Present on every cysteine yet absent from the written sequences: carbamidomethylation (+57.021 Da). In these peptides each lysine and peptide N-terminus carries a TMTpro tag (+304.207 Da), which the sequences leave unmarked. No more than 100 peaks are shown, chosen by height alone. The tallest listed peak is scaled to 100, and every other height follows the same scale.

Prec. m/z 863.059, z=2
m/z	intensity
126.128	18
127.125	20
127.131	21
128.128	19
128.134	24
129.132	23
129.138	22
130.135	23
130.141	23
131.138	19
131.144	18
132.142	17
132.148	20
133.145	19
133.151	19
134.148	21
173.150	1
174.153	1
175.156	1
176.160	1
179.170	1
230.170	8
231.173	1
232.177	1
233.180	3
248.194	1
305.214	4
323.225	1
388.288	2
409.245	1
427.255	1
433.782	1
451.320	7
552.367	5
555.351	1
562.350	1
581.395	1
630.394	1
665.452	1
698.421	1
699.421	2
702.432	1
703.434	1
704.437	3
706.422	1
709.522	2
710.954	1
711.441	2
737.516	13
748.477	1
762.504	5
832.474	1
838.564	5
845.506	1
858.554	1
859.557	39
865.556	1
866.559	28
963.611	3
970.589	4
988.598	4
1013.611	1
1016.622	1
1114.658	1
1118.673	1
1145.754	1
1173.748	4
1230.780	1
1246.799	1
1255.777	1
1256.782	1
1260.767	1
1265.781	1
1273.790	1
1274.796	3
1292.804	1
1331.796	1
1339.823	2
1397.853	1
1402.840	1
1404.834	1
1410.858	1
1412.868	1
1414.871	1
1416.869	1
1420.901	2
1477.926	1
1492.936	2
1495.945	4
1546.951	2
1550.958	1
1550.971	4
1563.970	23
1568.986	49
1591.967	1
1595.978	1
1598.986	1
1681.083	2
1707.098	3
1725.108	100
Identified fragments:
y1 +K 451.320
y2 +T 552.367
y3 +L 665.452
y4 +P 762.504
y5 +P 859.557
y6 +E 988.598
b1 +K 737.516
b2 +E 866.559
b3 +P 963.611
b5 +PL 1173.748
b6 +T 1274.796
y6-H2O 970.589
b6-H2O 1256.782
a1 709.522
a2 838.564
a5 1145.754
a6 1246.799
p 1725.108
int(PPLT) 409.245
cleaved tag 305.214
reporter ion 126.128
reporter ion 127.125
reporter ion 127.131
reporter ion 128.128
reporter ion 128.134
reporter ion 129.132
reporter ion 129.138
reporter ion 130.135
reporter ion 130.141
reporter ion 131.138
reporter ion 131.144
reporter ion 132.142
reporter ion 132.148
reporter ion 133.145
reporter ion 133.151
reporter ion 134.148
Call: KEPPLTK, confident, 99%
Modifications: only the fixed ones; Bond coverage: 6 of 6; Order taken from the database: none

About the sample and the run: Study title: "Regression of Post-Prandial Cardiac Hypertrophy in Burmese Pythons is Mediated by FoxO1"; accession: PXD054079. This one is from Python bivittatus. Recorded for this sample: material: heart ventricle tissue; mixed: pooled feeding timepoints (TMT multiplex). The digesting enzyme was trypsin. What were the spectra measured on? Q Exactive HF-X. Fragments with a clear isotope pattern were recalculated as singly charged ions.